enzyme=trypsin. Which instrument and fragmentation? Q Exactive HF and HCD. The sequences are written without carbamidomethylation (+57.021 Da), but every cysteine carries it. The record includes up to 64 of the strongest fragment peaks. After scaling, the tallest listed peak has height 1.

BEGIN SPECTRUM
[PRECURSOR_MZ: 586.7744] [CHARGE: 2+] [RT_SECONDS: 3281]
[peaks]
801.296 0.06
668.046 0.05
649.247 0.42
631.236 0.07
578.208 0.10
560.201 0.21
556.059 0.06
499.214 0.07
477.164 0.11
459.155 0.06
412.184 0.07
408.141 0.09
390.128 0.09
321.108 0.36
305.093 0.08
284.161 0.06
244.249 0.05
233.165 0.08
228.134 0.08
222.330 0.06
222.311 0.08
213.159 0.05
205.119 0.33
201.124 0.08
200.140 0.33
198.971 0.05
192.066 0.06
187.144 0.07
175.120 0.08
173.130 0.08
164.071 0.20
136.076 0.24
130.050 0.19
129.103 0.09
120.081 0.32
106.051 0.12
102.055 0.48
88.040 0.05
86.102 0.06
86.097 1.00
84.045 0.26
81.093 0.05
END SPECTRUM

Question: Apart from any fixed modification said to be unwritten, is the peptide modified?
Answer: Yes. To report: formylation on the N-terminus.

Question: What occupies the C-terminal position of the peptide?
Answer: Residue: serine (S).

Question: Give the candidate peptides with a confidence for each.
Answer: [Formyl]-YESSTASTIVS (prob. 0.90)

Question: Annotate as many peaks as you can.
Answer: 84.045 is immonium E-H2O; 86.097 is immonium L/I; 88.040 is y1-H2O; 102.055 is immonium E; 106.051 is y1; 136.076 is immonium Y; 164.071 is a1; 192.066 is b1; 205.119 is y2; 213.159 is IV internal; 321.108 is b2; 390.128 is b3-H2O; 408.141 is b3; 477.164 is b4-H2O; 578.208 is b5-H2O; 649.247 is b6-H2O

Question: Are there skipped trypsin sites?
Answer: Missed sites: 0.

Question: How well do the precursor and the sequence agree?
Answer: m/z (calc) = 586.7695; error = +8.3 ppm.